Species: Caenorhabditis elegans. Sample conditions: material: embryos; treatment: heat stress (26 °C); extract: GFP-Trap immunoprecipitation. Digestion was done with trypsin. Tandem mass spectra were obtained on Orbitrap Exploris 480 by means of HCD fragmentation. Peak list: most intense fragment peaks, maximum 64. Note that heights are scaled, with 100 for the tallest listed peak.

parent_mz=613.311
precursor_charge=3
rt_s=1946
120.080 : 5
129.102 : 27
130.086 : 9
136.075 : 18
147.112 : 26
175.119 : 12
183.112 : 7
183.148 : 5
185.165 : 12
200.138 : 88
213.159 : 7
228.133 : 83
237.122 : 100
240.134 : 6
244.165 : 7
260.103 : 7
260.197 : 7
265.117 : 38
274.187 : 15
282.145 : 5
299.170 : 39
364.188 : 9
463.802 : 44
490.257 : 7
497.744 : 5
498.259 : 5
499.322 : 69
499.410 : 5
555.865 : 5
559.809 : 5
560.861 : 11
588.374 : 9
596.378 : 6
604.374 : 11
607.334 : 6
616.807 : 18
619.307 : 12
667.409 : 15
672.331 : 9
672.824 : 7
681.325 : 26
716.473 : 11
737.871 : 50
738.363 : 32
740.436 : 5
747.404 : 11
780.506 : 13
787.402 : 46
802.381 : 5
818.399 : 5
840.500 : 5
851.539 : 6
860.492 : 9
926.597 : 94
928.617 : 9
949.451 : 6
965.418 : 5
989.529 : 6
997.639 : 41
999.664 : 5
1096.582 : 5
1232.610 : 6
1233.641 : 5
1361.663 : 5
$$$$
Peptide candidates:
  TYVLENEELKESEVR | 99%
Modified residues: none
Formula: C79H128N20O30
Explained intensity: 34%
Backbone bonds with an ion: 11 of 14
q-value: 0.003
Protein's organism: Caenorhabditis elegans
Precursor neutral mass: 1836.911 Da
Residues the ladder does not order: T1-Y2, N6-E7, S12-E13
Marked peaks:
a2: 237.122
y12++: 737.871
y13++: 787.402
b2: 265.117
y11++: 681.325
Imm-Y: 136.075
y10++: 616.807
y2: 274.187
y1: 175.119
y5: 619.307
y6: 747.404
y7: 860.492
y11-H2O++: 672.331
b3: 364.188
y4: 490.257
y11-NH3++: 672.824
y8: 989.529
y10: 1232.610
y11: 1361.663